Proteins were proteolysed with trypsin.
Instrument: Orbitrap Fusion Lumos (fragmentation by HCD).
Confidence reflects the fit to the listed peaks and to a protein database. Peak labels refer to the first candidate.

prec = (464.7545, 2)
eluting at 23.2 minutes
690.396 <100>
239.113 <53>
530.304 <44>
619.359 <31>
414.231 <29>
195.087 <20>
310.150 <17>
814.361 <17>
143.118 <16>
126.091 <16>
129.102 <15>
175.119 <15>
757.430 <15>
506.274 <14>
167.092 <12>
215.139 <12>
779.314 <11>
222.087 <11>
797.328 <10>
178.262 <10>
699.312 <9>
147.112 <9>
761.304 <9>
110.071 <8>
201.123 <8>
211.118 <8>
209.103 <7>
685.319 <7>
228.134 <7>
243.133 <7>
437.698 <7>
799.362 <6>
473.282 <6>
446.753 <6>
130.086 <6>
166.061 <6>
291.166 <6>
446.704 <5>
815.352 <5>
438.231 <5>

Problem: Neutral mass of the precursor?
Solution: The value is 927.494 Da, the product of (m/z − 1.00728) and 2.

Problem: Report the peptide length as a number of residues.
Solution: Peptide length = 8 residues.

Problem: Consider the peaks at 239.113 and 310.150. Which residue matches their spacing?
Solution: The step is 71.037; alanine (A) has residue mass 71.037 and matches it.

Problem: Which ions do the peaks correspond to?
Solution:
175.119	y1
506.274	y4
619.359	y5
690.396	y6
414.231	y7^2
239.113	b2
310.150	b3
211.118	a2
201.123	IS internal
209.103	HA internal
110.071	imm H

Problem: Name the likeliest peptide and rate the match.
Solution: THAIMISR
Certainty: almost certain

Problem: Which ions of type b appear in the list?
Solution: b2 and b3.

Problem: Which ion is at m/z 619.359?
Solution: Peak m/z 619.359 -> y5: the last 5 residues (IMISR), charge 1+.

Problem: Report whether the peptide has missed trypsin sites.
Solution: Count: 0.